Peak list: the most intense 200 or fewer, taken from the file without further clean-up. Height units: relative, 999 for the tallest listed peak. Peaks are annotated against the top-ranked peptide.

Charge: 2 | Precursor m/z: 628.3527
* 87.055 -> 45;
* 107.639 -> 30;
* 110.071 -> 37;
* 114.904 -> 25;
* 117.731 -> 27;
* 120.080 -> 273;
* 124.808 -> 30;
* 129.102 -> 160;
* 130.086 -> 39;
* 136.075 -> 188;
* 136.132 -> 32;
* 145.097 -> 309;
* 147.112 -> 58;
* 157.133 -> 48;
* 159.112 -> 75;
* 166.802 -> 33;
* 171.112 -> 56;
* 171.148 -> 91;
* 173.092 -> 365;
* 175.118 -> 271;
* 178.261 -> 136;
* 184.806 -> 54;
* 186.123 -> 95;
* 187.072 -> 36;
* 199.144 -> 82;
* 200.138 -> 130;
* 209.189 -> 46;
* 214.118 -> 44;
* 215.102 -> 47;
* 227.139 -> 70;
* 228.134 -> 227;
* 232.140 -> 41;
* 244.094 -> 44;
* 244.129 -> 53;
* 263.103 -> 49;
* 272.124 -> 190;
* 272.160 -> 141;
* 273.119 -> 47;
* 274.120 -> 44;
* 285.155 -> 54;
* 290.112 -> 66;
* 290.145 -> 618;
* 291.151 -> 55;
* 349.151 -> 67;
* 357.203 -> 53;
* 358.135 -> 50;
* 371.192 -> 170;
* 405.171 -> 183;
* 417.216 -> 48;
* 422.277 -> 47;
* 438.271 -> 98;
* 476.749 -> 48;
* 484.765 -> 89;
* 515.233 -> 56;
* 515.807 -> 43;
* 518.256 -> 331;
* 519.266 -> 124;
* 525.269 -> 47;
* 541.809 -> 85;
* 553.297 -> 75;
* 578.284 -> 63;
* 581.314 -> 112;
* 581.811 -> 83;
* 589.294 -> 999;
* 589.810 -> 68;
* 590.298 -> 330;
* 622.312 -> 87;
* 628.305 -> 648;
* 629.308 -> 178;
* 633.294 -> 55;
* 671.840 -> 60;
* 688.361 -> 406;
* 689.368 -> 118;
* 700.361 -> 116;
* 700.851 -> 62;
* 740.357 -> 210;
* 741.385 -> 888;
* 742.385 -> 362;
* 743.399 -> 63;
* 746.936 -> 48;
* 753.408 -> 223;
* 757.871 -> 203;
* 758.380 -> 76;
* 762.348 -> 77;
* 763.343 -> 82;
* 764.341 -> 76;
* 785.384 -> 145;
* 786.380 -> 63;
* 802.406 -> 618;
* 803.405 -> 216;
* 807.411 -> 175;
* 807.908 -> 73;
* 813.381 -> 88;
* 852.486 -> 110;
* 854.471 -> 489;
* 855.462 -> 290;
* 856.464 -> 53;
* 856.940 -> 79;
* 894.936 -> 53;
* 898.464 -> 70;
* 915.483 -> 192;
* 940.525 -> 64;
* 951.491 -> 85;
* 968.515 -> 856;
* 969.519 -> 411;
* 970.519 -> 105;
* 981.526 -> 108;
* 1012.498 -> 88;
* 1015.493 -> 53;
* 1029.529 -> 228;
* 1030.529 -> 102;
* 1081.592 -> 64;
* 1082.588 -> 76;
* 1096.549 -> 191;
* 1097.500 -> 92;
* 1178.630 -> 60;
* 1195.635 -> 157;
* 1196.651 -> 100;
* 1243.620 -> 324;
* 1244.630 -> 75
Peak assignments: {"175.118": "y1 +R", "290.145": "y2 +D", "405.171": "y3 +D", "518.256": "y4 +L", "589.294": "y5 +A", "688.361": "y6 +V", "802.406": "y7 +N", "915.483": "y8 +L", "1029.529": "y9 +N", "1081.592": "b10", "273.119": "y2-NH3", "785.384": "y7-NH3", "898.464": "y8-NH3", "1012.498": "y9-NH3", "285.155": "internal NVA", "87.055": "immonium N", "291.151": "y2 M+1", "590.298": "y5 M+1", "689.368": "y6 M+1", "803.405": "y7 M+1", "1030.529": "y9 M+1", "1082.588": "b10 M+1"}
Peptide candidates: {"LLNLNVALDDR": "high, 99%"}
Chemical formula: C54H94N16O18 | Theoretical neutral mass: 1254.6932 Da | Share of listed intensity explained: 29% | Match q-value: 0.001 | Precursor neutral mass: 1254.691 Da | Order taken from the database: none

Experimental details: Proteolysis: trypsin. The spectra were recorded with HCD fragmentation.